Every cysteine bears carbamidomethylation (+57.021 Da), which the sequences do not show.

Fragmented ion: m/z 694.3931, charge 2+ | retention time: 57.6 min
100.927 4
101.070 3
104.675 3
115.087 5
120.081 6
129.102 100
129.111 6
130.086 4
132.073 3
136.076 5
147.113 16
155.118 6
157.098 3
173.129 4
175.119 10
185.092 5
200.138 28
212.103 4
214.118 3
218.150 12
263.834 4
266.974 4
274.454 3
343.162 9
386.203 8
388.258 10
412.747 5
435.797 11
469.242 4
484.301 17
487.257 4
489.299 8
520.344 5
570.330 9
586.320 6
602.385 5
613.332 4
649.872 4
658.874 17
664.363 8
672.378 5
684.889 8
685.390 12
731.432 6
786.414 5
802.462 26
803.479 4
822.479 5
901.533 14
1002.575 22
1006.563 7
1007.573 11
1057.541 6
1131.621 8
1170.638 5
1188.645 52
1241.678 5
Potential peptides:
* AKGETVAEITGLAK	0.99
Chemical formula: C60H106N16O21; Monoisotopic mass: 1386.7718 Da; Error: -0.1 ppm; Explained intensity: 67%; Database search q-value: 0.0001
Peak identities:
100.927 4 ?
101.070 3 ?
104.675 3 ?
115.087 5 ?
120.081 6 ?
129.102 100 y1-H2O
129.111 6 ?
130.086 4 y1-NH3
132.073 3 ?
136.076 5 ?
147.113 16 y1
155.118 6 ?
157.098 3 ?
173.129 4 ?
175.119 10 ?
185.092 5 ?
200.138 28 b2
212.103 4 ?
214.118 3 ?
218.150 12 y2
263.834 4 ?
266.974 4 ?
274.454 3 ?
343.162 9 ?
386.203 8 b4
388.258 10 y4
412.747 5 ?
435.797 11 ?
469.242 4 b5-H2O
484.301 17 ?
487.257 4 b5
489.299 8 y5
520.344 5 ?
570.330 9 ?
586.320 6 b6
602.385 5 y6
613.332 4 ?
649.872 4 y13-H2O++
658.874 17 y13++
664.363 8 ?
672.378 5 ?
684.889 8 ?
685.390 12 precursor-H2O++
731.432 6 y7
786.414 5 b8
802.462 26 y8
803.479 4 ?
822.479 5 ?
901.533 14 y9
1002.575 22 y10
1006.563 7 ?
1007.573 11 ?
1057.541 6 b11
1131.621 8 y11
1170.638 5 b12
1188.645 52 y12
1241.678 5 b13

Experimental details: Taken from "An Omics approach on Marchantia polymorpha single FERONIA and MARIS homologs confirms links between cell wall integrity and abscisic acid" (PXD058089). Source species: Marchantia polymorpha. Conditions of this sample: run type: fraction series; material: thallus with rhizoids; pooled conditions: Tak-1, Tak-2, Mpfer-1, Mpmri-1; extract: strong cation exchange fractionation; fraction: SCX fraction 7. For digestion, trypsin was used. The peptide ions were fragmented by HCD; the mass spectrometer was Q Exactive Plus.